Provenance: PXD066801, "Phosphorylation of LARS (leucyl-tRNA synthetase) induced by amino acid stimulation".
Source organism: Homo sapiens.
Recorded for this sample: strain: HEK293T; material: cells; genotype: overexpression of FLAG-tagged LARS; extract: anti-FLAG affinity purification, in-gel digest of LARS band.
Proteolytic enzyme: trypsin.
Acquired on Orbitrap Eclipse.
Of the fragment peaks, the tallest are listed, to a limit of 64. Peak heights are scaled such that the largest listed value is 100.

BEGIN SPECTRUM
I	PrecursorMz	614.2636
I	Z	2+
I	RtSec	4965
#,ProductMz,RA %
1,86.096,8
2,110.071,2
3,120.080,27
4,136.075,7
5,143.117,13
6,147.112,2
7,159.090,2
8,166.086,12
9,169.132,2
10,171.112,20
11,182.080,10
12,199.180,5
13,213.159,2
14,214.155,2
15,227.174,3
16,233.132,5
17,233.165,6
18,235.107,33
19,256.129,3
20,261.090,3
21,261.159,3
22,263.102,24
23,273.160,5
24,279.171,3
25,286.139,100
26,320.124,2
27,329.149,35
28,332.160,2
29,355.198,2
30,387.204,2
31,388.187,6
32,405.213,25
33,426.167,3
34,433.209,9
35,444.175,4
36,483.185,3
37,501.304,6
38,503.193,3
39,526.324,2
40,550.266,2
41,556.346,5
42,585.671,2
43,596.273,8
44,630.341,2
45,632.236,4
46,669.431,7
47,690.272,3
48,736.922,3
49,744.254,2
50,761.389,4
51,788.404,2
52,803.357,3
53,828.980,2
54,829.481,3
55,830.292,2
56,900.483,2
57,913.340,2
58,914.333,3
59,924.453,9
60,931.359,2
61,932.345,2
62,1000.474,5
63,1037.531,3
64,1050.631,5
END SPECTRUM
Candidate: MEGNAEESTLF (confidence 85%)
Modifications: none
Formula: C51H78N12O21S
Precursor error: +0.1 ppm
Intensity explained: 13%
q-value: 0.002
Source protein: Clathrin heavy chain 1 (CLTC, Q00610)
Protein's organism: Homo sapiens
Neutral mass: 1226.513 Da
Termini: one end was not made by the enzyme
Ions assigned: {"L/I immonium": 86.096, "F immonium": 120.080, "y1": 166.086, "b2": 261.090, "y2-H2O": 261.159, "y2": 279.171, "b5": 503.193, "b6": 632.236, "b7-NH3": 744.254, "b8-H2O": 830.292}